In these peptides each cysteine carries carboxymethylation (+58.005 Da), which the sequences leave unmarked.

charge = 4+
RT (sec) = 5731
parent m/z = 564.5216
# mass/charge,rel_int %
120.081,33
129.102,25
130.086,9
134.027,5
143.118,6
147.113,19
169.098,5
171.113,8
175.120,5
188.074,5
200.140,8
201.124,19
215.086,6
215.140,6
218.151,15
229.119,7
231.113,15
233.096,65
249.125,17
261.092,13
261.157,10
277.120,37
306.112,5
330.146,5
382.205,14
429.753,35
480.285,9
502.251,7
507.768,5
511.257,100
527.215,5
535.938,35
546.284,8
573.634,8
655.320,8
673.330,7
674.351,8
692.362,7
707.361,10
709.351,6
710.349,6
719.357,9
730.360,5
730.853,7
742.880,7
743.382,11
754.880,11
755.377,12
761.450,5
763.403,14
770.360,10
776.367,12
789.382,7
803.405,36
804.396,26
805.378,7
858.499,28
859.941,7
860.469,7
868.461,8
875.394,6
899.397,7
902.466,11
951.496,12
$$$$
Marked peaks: 147.113 is y1+ +K, 261.157 is y2+ +N, 951.496 is y8+, 719.357 is y12++, 754.880 is y13++ +A, 803.405 is y14++ +P, 535.938 is y14+++, 859.941 is y15++ +L, 573.634 is y15+++, 261.092 is b2+ +CV, 129.102 is y1-H2O+, 130.086 is y1-NH3+, 710.349 is y12-H2O++, 134.027 is a1+, 233.096 is a2+, 527.215 is int PAEND, 120.081 is immonium F, 755.377 is y13++ M+1
Proposed peptide: CVFELPAENDKPHDVEINK
Probability: 0.90
Other candidates: none
Intensity explained: 36% | Backbone bonds with an ion: 8 of 18 | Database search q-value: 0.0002 | Protein match: Vesicle-associated membrane protein-associated protein B/C (VAPB, O95292) | Residues: 121-139 | Neutral mass: 2254.057 Da | Order not fixed by the main ion series: C1-V2, F3-E4, E8-K11, P12-I17

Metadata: The sample was sourced from Homo sapiens. Sample details: material: immortalized podocytes, streptavidin pulldown; treatment: BioID bait Rac1; genotype: wild type. The proteins were cleaved with trypsin. The mass spectrometer was Orbitrap Fusion.